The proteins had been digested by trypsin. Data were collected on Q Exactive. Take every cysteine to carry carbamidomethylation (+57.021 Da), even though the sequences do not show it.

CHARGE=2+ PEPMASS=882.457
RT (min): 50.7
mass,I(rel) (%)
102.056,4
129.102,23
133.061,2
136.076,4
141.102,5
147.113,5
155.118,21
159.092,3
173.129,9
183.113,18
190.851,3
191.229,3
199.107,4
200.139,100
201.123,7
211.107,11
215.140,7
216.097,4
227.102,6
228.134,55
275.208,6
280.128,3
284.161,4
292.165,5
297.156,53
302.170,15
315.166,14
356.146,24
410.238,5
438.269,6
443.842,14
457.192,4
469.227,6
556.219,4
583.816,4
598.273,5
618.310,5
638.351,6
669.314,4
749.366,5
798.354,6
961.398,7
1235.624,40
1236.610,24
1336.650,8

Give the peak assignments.
102.056 immonium E | 129.102 y1-H2O | 136.076 immonium Y | 147.113 y1 | 173.129 internal-IS-CO | 183.113 internal-IS-H2O | 199.107 internal-TP | 200.139 a2 | 201.123 internal-IS | 211.107 b2-NH3 | 215.140 internal-IT | 227.102 internal-PE | 228.134 b2 | 275.208 y2 | 284.161 internal-SIT-H2O | 292.165 internal-YK | 297.156 b3-H2O | 302.170 internal-SIT | 315.166 b3 | 356.146 internal-PEE | 410.238 b4-H2O | 438.269 y3 | 457.192 internal-TPEE | 469.227 internal-PEEI | 598.273 internal-PEEIE | 618.310 y10(2+) | 638.351 y5 | 669.314 internal-PEEIEA | 1235.624 y10

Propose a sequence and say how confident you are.
NISITPEEIEAEYKK [near certain, 99%]

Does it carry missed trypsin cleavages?
Missed after K14; count 1.

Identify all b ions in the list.
b2 and b3.